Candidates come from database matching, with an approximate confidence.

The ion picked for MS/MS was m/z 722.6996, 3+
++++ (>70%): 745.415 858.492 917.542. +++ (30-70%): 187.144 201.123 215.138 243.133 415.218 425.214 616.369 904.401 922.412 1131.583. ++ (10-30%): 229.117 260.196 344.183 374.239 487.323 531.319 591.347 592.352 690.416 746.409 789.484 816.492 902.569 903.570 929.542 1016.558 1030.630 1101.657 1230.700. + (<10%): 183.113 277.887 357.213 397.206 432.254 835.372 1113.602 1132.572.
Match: EVFKESDSIDSALEELNLK [almost certain]
Modifications: none
Elemental formula: C94H152N22O36
Calculated mass: 2165.0740 Da
Mass error: +1.4 ppm
Bonds covered: 12 of 18
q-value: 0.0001
Taxon: Saccharomyces cerevisiae
Residues whose order the peaks leave open: E1-V2, F3-D7, L18-K19
Fragment annotation:
a2: 201.123
b2: 229.117
internal LE: 243.133
y2: 260.196
y3-17: 357.213
y3: 374.239
y4: 487.323
y5: 616.369
y6: 745.415
b7: 835.372
y7: 858.492
b8-18: 904.401
b8: 922.412
y8: 929.542
y9: 1016.558
y10: 1131.583
Apparently also in the isolation window: TLEAITATLVGTVR, 2+, precursor 722.92. Ions: b2 215.138, b3 344.183, b4 415.218, y4 432.254, y8 816.492, y9 917.542, y10 1030.630, y11 1101.657, y12 1230.700

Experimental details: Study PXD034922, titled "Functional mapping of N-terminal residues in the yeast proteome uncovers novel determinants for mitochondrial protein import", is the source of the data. Biological source: Saccharomyces cerevisiae. Digestion: trypsin. Instrument used: Q Exactive. Fragmentation used: HCD.